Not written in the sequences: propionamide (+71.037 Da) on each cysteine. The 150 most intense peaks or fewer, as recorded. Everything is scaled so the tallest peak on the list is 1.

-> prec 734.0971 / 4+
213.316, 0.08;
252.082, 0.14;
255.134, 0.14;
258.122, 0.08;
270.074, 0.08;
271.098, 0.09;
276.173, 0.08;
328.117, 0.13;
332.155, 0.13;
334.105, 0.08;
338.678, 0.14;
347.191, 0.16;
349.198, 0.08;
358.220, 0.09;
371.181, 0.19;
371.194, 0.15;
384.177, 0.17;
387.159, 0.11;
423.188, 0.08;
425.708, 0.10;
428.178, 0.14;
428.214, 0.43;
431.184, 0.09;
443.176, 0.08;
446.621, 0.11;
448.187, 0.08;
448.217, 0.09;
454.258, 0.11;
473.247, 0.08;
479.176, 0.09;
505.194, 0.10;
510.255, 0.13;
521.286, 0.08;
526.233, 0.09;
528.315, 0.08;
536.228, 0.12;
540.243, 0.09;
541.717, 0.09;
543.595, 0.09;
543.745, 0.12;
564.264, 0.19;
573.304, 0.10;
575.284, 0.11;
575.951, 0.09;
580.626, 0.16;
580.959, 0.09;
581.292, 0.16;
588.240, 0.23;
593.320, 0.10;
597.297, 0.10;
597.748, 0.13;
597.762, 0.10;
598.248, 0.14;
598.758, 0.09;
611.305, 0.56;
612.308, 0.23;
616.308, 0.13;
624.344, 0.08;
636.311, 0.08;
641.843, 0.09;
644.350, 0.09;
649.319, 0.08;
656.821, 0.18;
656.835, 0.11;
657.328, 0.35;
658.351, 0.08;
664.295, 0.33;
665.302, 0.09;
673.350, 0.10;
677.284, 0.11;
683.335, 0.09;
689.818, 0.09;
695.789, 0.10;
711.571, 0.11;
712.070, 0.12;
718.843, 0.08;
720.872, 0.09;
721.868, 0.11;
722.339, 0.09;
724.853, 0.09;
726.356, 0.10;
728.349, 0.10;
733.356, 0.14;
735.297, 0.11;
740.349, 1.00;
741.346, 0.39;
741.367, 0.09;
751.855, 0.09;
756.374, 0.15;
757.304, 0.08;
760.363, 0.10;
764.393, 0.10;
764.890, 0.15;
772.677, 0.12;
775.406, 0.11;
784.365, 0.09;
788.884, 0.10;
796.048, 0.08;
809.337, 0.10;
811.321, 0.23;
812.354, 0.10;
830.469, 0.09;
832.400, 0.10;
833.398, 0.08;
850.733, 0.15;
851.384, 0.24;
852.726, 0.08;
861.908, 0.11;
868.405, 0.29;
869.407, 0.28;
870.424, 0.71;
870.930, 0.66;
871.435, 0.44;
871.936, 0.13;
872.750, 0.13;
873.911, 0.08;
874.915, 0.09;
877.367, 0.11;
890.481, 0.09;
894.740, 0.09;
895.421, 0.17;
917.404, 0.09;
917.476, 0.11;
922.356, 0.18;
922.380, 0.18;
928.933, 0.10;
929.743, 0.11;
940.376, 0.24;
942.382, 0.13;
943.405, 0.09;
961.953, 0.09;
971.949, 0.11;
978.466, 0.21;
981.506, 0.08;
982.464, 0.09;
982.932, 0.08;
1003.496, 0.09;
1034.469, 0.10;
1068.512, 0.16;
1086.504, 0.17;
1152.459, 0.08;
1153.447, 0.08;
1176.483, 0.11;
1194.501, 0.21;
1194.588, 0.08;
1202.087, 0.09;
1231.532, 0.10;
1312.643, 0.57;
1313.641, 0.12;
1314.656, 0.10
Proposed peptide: [Formyl]-LEEMGFKDTDPDSKPFSLQETYEAK
P(correct): 0.70
Peaks accounted for: 347.191 (y3+), 371.194 (int LQE), 423.188 (b7-H2O++), 425.708 (y7-H2O++), 428.214 (int PDSK), 448.217 (int GFKD), 510.255 (y4+), 540.243 (b9++), 573.304 (int PFSLQ), 580.626 (y15+++), 580.959 (y15+++ isotope), 581.292 (y15+++ 2nd isotope), 588.240 (b5+), 597.748 (b10++), 598.248 (b10++ isotope), 611.305 (y5+), 612.308 (y5+ isotope), 656.821 (y11++), 720.872 (y12++), 722.339 (y6-H2O+), 740.349 (y6+), 741.346 (y6+ isotope), 764.393 (y13++), 764.890 (y13++ isotope), 851.384 (y7-NH3+), 861.908 (y15-NH3++), 868.405 (y7+), 869.407 (y7+ isotope), 870.424 (y15++), 870.930 (y15++ isotope), 871.435 (y15++ 2nd isotope), 871.936 (y15++ 3rd isotope), 929.743 (b24+++), 978.466 (y17++), 981.506 (y8+), 1068.512 (y9+), 1176.483 (b10-H2O+), 1194.501 (b10+), 1202.087 (y21++), 1312.643 (y11+), 1313.641 (y11+ isotope), 1314.656 (y11+ 2nd isotope)

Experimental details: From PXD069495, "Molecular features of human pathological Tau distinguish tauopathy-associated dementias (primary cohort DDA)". The analysed material came from Homo sapiens. Sample details: material: cerebral cortex; clinical group: Alzheimer disease; extract: sarkosyl-insoluble fraction. The peptides result from digestion with trypsin. Acquisition instrument: timsTOF Pro.